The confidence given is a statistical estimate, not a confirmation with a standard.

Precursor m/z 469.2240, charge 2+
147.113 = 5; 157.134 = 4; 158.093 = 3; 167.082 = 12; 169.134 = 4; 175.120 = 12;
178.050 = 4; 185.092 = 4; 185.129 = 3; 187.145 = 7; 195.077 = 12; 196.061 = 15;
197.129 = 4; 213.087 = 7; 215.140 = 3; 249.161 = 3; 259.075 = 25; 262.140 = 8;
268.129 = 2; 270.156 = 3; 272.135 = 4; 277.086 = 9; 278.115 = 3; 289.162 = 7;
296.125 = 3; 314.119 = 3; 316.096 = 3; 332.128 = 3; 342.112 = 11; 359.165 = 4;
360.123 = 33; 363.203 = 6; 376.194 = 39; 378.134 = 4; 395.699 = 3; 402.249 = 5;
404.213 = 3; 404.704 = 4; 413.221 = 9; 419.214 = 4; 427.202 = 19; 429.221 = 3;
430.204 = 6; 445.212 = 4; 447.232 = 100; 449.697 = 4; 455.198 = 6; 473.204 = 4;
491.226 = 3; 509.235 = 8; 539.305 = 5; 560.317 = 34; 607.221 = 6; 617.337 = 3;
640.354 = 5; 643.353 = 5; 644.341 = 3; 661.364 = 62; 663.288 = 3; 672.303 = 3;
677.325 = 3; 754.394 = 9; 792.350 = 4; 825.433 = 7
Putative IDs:
#1 EM[Oxidation]TLASNR [0.99]
PTMs: oxidation on M2
Precursor error: -0.0 ppm
Intensity explained: 64%
Source protein: Vacuolar protein sorting-associated protein 37B (VPS37B, Q9H9H4)
Taxon: Homo sapiens
Observed mass: 936.433 Da
Peaks accounted for:
- internal-LA-CO, 157.134
- y1-NH3, 158.093
- y1, 175.120
- internal-LA, 185.129
- internal-TL-CO, 187.145
- internal-TL-H2O, 197.129
- b2-CH4SO, 213.087
- internal-TL, 215.140
- b2-H2O, 259.075
- y2-NH3, 272.135
- b2, 277.086
- y2, 289.162
- y3-NH3, 359.165
- b3-H2O, 360.123
- y3, 376.194
- b3, 378.134
- y7-H2O^2+, 395.699
- y7^2+, 404.704
- y4-H2O, 429.221
- y4-NH3, 430.204
- y4, 447.232
- b4-H2O, 473.204
- y5, 560.317
- y6-H2O, 643.353
- y6-NH3, 644.341
- y6, 661.364

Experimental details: In terms of species, the sample is from Homo sapiens. enzyme=trypsin. Fragmentation type: HCD.